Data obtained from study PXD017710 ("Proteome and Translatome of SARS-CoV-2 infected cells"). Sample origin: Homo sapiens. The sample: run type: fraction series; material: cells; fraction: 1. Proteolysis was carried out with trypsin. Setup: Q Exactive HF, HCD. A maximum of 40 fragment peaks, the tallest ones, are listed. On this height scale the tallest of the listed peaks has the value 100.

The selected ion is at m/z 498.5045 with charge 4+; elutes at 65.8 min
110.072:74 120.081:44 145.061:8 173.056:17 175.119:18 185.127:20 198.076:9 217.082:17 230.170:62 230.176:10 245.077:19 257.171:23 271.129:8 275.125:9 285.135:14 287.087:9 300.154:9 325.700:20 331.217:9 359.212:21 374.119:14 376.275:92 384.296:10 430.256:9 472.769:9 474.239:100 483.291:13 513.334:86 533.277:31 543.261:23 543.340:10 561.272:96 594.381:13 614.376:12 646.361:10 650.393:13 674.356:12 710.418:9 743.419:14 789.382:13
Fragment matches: 376.275 is y1, 513.334 is y2, 257.171 is y2++, 650.393 is y3, 325.700 is y3++, 472.769 is y5++, 359.212 is b1, 474.239 is b2, 561.272 is b3, 674.356 is b4, 789.382 is b5, 543.261 is b3-H2O, 331.217 is a1, 533.277 is a3, 646.361 is a4, 217.082 is internal DE-CO, 245.077 is internal DE, 275.125 is internal HH, 285.135 is internal FH, 374.119 is internal DEE, 110.072 is imm(H), 120.081 is imm(F), 230.170 is intact tag
Best match: [TMT6plex]-EDSLDEEFFHHK[TMT6plex]
Certainty: 99%
Modified residues: a TMT 6/10/11-plex tag on the N-terminus and a TMT 6/10/11-plex tag on K12; Matched intensity: 80%; Protein: Transport and Golgi organization protein 1 homolog (MIA3, Q5JRA6); Protein's organism: Homo sapiens; Measured neutral mass: 1989.989 Da